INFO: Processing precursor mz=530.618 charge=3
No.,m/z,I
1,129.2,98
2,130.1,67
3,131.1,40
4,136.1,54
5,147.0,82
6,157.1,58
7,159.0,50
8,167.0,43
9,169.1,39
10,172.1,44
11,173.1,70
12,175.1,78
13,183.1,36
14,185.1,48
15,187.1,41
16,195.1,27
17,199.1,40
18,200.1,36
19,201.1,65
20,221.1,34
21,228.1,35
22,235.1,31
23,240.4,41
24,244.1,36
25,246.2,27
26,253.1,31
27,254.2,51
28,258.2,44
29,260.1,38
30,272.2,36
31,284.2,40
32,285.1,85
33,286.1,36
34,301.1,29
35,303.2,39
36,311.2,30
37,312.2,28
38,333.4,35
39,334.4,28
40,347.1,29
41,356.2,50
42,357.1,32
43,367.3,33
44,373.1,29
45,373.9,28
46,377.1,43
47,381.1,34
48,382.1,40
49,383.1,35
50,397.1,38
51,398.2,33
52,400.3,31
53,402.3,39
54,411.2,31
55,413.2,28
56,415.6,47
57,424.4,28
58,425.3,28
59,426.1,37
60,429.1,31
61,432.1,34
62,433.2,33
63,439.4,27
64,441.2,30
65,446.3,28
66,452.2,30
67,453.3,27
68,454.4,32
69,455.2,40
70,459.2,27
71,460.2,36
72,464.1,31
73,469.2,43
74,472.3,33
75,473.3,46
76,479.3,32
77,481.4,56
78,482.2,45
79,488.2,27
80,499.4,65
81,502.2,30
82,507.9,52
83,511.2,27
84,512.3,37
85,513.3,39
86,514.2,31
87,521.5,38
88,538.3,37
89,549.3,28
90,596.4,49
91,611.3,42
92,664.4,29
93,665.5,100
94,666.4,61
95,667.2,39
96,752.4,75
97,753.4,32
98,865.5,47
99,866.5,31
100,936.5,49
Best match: ASIGNIALSPS(+79.97)PVRK
Conf.: 0.95
Mods: phosphorylation on S11; Elemental formula: C66H117N20O23P; Calculated monoisotopic mass: 1588.8338 Da; Bond coverage: 6 of 14; Source protein: SH3-containing GRB2-like protein 3-interacting protein 1 (Sgip1, Q8VD37); Protein's organism: Mus musculus; Precursor neutral mass: 1588.832 Da
Matched peaks: 147.0 y1; 499.4 y4; 159.0 b2; 303.2 y2; 402.3 y3; 272.2 b3; 244.1 a3; 311.2 b4-18; 301.1 a4

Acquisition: Sampled organism(s): Mus musculus. MS used: Orbitrap Fusion Lumos. Fragment tolerance: 0.5 m/z.